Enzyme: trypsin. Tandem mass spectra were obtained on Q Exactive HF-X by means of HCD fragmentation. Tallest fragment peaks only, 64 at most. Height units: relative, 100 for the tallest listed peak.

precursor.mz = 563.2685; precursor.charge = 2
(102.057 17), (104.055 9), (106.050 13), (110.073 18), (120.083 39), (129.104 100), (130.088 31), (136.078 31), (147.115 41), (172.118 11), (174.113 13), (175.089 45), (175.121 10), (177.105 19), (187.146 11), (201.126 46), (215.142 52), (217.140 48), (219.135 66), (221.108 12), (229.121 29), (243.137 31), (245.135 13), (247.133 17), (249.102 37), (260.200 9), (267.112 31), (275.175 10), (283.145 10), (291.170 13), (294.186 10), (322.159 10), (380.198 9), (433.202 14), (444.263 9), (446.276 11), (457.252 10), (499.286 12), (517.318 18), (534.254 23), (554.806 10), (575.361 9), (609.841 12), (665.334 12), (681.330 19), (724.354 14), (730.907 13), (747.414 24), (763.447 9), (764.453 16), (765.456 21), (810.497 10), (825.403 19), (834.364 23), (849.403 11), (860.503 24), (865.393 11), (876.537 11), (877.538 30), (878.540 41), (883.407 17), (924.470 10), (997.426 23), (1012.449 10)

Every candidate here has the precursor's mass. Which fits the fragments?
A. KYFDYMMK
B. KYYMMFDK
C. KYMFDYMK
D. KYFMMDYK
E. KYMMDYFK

Pick E, KYMMDYFK. For the b and y ions, the match counts are 3 for A, 3 for B, 3 for C, 3 for D and 5 for E.

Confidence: 0.99
Matched peaks: immonium M (104.055); immonium F (120.083); y1-H2O (129.104); y1-NH3 (130.088); immonium Y (136.078); y1 (147.115); y2 (294.186); y3 (457.252); y6 (834.364); y7 (997.426)